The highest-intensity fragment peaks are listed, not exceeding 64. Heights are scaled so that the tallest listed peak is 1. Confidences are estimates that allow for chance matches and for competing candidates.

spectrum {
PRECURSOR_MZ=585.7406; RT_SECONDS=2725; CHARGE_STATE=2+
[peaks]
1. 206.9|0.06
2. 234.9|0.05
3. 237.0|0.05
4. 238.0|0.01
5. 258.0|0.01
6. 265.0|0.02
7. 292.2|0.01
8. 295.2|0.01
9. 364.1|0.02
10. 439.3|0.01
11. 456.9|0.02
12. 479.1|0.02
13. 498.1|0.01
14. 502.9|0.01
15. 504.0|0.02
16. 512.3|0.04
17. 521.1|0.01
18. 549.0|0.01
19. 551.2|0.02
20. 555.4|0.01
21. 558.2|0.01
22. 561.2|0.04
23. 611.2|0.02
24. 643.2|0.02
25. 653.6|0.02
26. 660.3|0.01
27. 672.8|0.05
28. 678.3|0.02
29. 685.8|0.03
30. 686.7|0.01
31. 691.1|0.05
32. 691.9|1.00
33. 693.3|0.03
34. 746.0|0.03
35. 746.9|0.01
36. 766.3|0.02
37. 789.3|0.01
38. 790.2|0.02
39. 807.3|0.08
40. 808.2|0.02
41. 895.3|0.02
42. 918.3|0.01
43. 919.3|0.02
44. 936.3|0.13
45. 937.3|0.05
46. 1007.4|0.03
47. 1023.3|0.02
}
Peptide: YAEDMREQE (confident, 99%)
PTMs: none
Molecular formula: C47H71N13O20S
Error: +0.6 ppm
Cleavages seen: 8 of 8
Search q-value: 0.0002
Organism: Schizosaccharomyces pombe
Stretches of unproven order: none
Interpreted peaks: 561.2 y(4); 807.3 y(6) +DM; 936.3 y(7) +E; 1007.4 y(8) +A; 234.9 b(2) +YA; 364.1 b(3) +E; 479.1 b(4) +D; 766.3 b(6) +MR; 895.3 b(7) +E; 1023.3 b(8) +Q; 919.3 y(7)-NH3; 206.9 a(2); 808.2 y(6) isotope; 937.3 y(7) isotope

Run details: The sample originates from Schizosaccharomyces pombe OY26. Recorded for this sample: strain: oy26; material: whole cell lysate; extract: in-gel digest with GluC. Digestion protease: Glu-C. MS instrument: LTQ Orbitrap Elite | fragmentation: CID. Fragment m/z values are accurate only to about 0.5.